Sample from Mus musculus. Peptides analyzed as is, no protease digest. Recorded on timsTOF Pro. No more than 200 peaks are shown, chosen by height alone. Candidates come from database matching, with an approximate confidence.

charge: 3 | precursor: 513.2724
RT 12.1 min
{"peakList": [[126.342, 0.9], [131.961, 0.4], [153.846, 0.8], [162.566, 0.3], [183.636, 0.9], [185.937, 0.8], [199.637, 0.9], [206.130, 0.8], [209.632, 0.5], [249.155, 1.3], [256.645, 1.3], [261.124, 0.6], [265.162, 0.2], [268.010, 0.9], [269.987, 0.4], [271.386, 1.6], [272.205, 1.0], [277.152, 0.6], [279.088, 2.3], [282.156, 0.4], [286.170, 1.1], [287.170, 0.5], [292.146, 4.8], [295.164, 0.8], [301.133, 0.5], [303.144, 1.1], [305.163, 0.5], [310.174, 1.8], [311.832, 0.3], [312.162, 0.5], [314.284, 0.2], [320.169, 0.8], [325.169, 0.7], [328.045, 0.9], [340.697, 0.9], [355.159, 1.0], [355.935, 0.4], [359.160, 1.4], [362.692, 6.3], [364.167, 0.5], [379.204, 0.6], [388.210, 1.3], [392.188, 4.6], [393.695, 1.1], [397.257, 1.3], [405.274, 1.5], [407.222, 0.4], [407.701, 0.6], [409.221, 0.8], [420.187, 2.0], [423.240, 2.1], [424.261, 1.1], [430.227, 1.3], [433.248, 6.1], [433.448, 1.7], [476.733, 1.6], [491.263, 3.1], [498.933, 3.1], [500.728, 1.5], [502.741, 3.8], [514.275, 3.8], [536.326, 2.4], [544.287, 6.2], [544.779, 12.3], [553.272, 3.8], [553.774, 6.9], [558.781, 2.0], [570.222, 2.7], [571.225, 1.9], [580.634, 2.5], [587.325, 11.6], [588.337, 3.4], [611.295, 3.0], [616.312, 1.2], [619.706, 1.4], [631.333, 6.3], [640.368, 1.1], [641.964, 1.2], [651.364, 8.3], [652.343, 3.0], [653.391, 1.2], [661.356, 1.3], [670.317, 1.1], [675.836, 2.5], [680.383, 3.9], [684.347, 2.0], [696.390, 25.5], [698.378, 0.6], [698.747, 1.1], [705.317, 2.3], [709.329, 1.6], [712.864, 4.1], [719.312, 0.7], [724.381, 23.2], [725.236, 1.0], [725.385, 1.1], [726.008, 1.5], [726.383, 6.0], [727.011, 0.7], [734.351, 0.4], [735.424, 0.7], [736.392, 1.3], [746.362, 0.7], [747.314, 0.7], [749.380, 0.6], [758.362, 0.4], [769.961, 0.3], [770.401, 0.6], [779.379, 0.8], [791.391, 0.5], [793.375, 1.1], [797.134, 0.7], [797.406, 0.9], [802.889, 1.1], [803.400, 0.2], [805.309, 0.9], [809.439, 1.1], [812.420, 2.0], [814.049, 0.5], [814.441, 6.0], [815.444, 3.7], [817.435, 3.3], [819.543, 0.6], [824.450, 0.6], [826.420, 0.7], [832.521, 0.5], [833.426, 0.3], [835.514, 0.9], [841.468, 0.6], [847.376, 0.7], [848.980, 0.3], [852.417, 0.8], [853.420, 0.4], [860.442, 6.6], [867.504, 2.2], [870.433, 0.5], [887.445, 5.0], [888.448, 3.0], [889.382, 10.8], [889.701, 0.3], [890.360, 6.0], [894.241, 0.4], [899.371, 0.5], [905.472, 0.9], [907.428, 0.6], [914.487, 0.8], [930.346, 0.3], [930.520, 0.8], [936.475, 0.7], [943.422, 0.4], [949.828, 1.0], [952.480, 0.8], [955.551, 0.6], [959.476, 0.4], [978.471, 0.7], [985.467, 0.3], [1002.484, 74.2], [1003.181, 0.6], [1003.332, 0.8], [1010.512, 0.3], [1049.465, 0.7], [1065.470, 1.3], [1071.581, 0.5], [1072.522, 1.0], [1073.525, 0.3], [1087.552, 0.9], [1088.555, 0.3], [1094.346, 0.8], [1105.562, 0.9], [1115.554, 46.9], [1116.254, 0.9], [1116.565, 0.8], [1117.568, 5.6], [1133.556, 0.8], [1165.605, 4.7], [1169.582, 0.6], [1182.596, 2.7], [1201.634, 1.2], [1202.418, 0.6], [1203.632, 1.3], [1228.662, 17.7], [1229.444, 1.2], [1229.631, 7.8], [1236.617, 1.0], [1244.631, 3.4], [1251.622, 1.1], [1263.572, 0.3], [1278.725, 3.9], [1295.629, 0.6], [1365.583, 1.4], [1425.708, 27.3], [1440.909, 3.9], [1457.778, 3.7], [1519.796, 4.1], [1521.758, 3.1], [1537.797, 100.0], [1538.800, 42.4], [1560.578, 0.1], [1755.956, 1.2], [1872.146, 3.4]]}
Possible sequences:
  LYRPGHYDILYK (99%)
Modifications: none
Precursor error: -8.8 ppm
Matched intensity: 58%
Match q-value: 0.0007
Organism: Mus musculus
Neutral mass: 1536.795 Da
Residues whose order the peaks leave open: P4-G5, Y11-K12
Marked peaks: 310.174 y_2, 651.364 y_5, 814.441 y_6, 1105.562 y_9, 631.333 y_10(2+), 712.864 y_11(2+), 277.152 b_2, 433.248 b_3, 587.325 b_5, 724.381 b_6, 362.692 b_6(2+), 887.445 b_7, 1002.484 b_8, 1115.554 b_9, 797.406 y_6-17, 1087.552 y_9-18, 544.287 y_9-18(2+), 544.779 y_9-17(2+), 1244.631 y_10-17, 870.433 b_7-17, 249.155 a_2, 696.390 a_6, 1537.797 precursor, 320.169 internal YR, 570.222 internal PGHYD, 571.225 internal PGHYD isotope, 725.385 b_6 isotope, 815.444 y_6 isotope, 888.448 b_7 isotope, 1088.555 y_9-18 isotope, 1116.565 b_9 isotope, 1538.800 precursor isotope